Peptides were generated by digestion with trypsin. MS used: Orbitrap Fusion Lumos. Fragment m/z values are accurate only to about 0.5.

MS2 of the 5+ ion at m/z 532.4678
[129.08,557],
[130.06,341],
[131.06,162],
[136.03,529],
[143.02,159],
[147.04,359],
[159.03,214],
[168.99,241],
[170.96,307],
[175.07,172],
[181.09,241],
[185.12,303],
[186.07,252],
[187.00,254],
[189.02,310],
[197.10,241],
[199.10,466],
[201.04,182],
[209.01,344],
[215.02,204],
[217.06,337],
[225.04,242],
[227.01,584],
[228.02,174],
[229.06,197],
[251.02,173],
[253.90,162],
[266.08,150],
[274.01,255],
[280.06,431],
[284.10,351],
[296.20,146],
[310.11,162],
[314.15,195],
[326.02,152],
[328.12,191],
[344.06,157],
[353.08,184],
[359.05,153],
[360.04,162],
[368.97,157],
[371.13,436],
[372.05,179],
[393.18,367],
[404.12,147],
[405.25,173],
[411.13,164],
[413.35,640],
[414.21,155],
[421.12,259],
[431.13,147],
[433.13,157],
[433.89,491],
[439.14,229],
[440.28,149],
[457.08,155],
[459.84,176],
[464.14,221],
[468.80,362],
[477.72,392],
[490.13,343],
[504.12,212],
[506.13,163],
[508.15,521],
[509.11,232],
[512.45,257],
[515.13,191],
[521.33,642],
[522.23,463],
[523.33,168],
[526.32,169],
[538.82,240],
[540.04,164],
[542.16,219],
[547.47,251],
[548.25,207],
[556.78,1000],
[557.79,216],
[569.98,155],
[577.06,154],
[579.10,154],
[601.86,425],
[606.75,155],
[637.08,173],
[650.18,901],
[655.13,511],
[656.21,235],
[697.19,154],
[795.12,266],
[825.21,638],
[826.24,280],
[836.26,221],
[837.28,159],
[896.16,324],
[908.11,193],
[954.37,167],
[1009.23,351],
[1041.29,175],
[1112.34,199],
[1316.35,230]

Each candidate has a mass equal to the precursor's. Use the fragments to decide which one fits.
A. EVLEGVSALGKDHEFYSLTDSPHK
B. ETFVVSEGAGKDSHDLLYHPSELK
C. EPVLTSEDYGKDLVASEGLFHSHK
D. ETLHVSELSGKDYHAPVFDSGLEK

C; EPVLTSEDYGKDLVASEGLFHSHK. The b and y ion matches total 7 for A, 7 for B, 24 for C and 5 for D.

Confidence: 0.99
Ions assigned: y1-H2O at 129.08 | imm. Y at 136.03 | y1 at 147.04 | a2 at 199.10 | b2-H2O at 209.01 | b2 at 227.01 | y2-H2O at 266.08 | y2 at 284.10 | b3 at 326.02 | y5 2+ at 328.12 | y3-H2O at 353.08 | y3 at 371.13 | y7 2+ at 413.35 | b4-H2O at 421.12 | b4 at 439.14 | y8 2+ at 477.72 | y4 at 508.15 | y4 isotope at 509.11 | y9 2+ at 521.33 | y10 2+ at 556.78 | y5 at 655.13 | y5 isotope at 656.21 | y7 at 825.21 | y7 isotope at 826.24 | y8 at 954.37 | y9 at 1041.29 | y10 at 1112.34